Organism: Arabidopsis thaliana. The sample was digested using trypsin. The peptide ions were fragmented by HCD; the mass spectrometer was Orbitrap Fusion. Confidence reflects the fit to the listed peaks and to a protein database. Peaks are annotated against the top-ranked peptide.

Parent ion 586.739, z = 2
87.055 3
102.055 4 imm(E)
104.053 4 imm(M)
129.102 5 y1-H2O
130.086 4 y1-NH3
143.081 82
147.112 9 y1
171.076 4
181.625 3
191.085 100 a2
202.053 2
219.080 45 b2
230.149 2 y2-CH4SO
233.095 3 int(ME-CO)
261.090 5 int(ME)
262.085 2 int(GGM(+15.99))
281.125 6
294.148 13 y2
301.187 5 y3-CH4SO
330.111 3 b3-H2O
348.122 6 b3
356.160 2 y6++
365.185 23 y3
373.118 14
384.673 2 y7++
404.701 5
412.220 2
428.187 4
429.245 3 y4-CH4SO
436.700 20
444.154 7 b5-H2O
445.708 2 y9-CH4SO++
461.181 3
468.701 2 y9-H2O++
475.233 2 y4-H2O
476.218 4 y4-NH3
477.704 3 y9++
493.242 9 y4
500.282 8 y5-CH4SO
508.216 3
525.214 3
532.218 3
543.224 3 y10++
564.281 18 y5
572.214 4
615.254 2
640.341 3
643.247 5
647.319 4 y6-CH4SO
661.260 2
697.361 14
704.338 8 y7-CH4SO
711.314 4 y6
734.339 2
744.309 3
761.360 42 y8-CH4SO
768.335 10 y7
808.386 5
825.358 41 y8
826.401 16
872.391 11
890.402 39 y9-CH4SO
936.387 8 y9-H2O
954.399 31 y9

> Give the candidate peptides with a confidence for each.
SMEGGM(+15.99)AQAM(+15.99)K (very high)

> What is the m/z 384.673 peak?
Identity of m/z 384.673: y7++ - the last 7 residues (GMAQAMK), charge 2+.

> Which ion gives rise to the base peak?
m/z 191.085: a2, the first 2 residues (SM), charge 1+, minus CO.

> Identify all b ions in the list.
b2 and b3.